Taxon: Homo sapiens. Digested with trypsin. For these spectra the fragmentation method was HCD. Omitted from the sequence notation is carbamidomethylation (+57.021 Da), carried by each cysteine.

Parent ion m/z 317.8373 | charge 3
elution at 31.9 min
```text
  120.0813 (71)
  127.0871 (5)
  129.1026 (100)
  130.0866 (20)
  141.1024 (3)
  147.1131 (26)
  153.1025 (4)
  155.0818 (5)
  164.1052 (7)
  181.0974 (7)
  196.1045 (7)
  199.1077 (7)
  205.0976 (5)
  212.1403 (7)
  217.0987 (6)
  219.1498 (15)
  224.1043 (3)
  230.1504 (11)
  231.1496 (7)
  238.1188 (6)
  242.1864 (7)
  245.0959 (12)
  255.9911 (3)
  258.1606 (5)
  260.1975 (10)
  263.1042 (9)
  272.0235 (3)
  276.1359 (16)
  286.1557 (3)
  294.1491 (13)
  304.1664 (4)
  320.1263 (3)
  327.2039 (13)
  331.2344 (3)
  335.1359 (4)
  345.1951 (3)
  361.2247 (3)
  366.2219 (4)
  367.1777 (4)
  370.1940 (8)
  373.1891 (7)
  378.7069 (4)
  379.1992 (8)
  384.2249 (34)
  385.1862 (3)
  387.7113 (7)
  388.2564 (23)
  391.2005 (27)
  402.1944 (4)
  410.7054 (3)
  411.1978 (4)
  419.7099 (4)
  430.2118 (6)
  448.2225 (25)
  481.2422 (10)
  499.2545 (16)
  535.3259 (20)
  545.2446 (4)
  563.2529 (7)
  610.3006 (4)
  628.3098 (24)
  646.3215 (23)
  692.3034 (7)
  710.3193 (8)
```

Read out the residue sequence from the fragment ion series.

The precursor m/z of 317.8373 at charge 3+ translates to a neutral mass of 950.490 Da.

Take water plus a proton (19.018) as the start and read the y series from the C-terminus:
y1 147.1131: +128.0953 = K
y2 294.1491: +147.0360 = M(+15.99)
y3 391.2005: +97.0514 = P
y4 448.2225: +57.0220 = G
y5 563.2529: +115.0304 = D
y6 710.3193: +147.0664 = F
Beyond the last y ion, up to the whole peptide (MH+): 241.18 = a gap that may be K + L/I (this step gives no order)

What the steps support is {241.18}FDGPM[+15.9949]K; they leave the rest open.

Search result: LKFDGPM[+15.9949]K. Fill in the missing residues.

241.18: LK, 241.179 by calculation
Its calculated mass is 950.490 Da, and the precursor gives 950.490.

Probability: 99%
Ion assignments: 129.1026 (y1-H2O); 120.0813 (imm F); 384.2249 (y4-CH4SO); 391.2005 (y3); 147.1131 (y1); 448.2225 (y4); 646.3215 (y6-CH4SO); 130.0866 (y1-NH3); 499.2545 (y5-CH4SO); 276.1359 (y2-H2O); 294.1491 (y2); 327.2039 (y3-CH4SO); 230.1504 (y2-CH4SO); 710.3193 (y6); 242.1864 (b2); 692.3034 (y6-H2O); 563.2529 (y5); 164.1052 (y3-CH4SO 2+); 373.1891 (y3-H2O); 196.1045 (y3 2+); 387.7113 (y7-CH4SO 2+); 430.2118 (y4-H2O); 419.7099 (y7 2+); 411.1978 (y7-NH3 2+); 545.2446 (y5-H2O); 410.7054 (y7-H2O 2+); 320.1263 (FDG internal)